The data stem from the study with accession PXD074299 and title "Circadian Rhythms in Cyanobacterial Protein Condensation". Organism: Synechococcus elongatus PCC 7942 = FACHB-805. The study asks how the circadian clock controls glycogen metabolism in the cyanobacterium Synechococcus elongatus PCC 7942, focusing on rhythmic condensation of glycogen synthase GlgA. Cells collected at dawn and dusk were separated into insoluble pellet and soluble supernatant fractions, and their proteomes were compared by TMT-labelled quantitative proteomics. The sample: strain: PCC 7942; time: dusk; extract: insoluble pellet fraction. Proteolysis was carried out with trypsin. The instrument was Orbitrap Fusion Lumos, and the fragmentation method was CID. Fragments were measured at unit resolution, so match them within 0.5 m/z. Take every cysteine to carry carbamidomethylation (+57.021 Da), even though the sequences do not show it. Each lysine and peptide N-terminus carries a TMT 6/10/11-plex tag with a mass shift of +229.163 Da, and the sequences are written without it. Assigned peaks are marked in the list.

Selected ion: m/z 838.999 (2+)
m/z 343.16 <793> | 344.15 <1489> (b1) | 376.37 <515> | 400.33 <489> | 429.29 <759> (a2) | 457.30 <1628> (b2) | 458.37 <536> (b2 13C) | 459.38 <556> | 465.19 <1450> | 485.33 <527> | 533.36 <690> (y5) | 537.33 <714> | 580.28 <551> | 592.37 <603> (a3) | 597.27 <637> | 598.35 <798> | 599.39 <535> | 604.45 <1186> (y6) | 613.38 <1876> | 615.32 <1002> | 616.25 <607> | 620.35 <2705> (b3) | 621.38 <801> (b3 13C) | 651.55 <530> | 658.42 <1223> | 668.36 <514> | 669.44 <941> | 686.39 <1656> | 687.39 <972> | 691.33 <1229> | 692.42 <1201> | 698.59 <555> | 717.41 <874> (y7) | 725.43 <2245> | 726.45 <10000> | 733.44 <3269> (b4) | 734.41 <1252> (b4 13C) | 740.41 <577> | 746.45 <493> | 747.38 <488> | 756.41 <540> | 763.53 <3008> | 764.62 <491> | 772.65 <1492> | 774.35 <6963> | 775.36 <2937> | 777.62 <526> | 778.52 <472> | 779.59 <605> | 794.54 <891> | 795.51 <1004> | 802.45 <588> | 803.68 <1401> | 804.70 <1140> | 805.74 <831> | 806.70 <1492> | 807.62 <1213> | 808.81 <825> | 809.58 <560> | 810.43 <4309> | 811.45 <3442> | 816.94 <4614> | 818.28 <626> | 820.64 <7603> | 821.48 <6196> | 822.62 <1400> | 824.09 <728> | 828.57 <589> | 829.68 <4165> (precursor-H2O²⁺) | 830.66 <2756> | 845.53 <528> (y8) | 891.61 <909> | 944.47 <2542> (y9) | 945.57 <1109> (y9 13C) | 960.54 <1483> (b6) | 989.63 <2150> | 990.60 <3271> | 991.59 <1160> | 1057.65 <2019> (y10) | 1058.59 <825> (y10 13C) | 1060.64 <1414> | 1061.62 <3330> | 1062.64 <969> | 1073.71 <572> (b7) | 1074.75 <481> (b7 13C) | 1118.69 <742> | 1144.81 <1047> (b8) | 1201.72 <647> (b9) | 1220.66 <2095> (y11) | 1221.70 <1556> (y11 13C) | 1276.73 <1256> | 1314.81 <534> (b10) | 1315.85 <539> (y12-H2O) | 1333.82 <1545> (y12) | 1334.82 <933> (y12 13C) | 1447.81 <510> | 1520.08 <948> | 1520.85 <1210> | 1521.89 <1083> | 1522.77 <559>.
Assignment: NLYIVQLAGITSR [99%]
Elemental formula: C73[13C]4H130N19[15N]O21
Monoisotopic mass: 1675.9824 Da
Explained intensity: 25%
Cleavages seen: 10 of 12
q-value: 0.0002
Source protein: Ribosome maturation factor RimM (rimM, Q31KY0)
Protein positions: 71-83
Observed mass: 1675.983 Da